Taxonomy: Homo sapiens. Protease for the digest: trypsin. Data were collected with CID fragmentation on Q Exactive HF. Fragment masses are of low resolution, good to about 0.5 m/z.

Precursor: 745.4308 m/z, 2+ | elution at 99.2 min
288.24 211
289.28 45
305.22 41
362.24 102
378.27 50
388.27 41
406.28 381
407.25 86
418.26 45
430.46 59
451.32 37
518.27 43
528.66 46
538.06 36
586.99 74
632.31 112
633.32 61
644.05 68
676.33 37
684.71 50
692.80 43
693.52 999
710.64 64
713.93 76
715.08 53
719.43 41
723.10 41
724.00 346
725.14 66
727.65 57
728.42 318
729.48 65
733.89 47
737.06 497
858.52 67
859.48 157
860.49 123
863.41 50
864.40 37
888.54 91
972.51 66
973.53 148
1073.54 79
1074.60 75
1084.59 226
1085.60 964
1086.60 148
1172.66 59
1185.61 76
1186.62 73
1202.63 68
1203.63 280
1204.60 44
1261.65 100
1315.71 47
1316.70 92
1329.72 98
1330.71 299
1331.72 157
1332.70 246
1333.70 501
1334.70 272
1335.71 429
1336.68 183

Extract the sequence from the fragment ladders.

Precursor neutral mass is 1488.847 Da (m/z 745.4308, charge state 2+).

Series: y; read from: C-terminus; start: water plus a proton (19.018):
y2 288.24: +269.22 = a mass that would fit L/I + R
y4 518.27: +230.03 = a mass that would fit D + D, or E + T, or M + V
y ion 858.52: +340.25 = residues not identified by this step
y ion 1084.59: +226.07 = a mass that would fit E + P, or L/I + L/I
Remainder from the last y ion to MH+: 405.26 = T with the terminal +304.21

b ladder as read from the N-terminus, with a proton (1.007) as the base:
b1 406.28: +405.27 = T with the terminal +304.21
b3 632.31: +226.03 = a mass that would fit E + P, or L/I + L/I
b5 859.48: +227.17 = a mass that would fit A + R, or L/I + N, or Q + V
b6 972.51: +113.03 = L/I
b7 1073.54: +101.03 = T
b8 1202.63: +129.09 = E
b9 1315.71: +113.08 = L/I
Mass difference, last b ion to MH+ minus H2O: 156.13 = R

Putting the steps together: (tmtpro)-T[226.03][227.17]LTELR. This is not a full sequence. Read L as L or I.

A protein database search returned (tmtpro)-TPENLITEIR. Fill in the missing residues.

The gap of 226.03 is PE, calculated 226.095.
The gap of 227.17 is NL, calculated 227.127.
The whole peptide comes to 1488.847 Da, against 1488.847 measured.

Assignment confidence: 0.99
Ions assigned:
| m/z | ion |
|---|---|
| 288.24 | y2 |
| 378.27 | a1 |
| 406.28 | b1 |
| 407.25 | b1 isotope |
| 518.27 | y4 |
| 632.31 | b3 |
| 633.32 | b3 isotope |
| 728.42 | b4-H2O |
| 858.52 | y7 |
| 859.48 | b5 |
| 972.51 | b6 |
| 1073.54 | b7 |
| 1084.59 | y9 |
| 1185.61 | b8-NH3 |
| 1202.63 | b8 |
| 1315.71 | b9 |